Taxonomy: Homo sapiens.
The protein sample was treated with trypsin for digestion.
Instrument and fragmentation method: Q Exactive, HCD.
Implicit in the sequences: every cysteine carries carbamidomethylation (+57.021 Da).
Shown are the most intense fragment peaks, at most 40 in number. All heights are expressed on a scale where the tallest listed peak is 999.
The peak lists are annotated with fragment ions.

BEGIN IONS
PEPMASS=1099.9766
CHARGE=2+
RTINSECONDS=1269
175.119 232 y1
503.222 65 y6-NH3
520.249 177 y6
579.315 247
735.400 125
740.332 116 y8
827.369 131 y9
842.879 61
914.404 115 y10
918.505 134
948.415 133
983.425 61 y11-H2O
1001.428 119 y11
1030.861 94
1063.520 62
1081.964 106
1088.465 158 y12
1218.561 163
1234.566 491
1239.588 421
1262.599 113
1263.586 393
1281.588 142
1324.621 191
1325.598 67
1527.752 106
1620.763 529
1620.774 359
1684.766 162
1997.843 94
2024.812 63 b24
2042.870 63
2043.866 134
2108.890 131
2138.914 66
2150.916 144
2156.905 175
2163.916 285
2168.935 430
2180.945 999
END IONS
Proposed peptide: FSSSGGGGGGGRFSSSSGYGGGSSR (good)
Mods: none
Elemental formula: C88H131N31O36
Monoisotopic mass: 2197.9373 Da
Mass error: +0.6 ppm
Explained intensity: 16%
Backbone bonds with an ion: 7 of 24
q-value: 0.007
Measured neutral mass: 2197.939 Da
Order not fixed by the main ion series: F1-F13, G18-Y19, G20-S24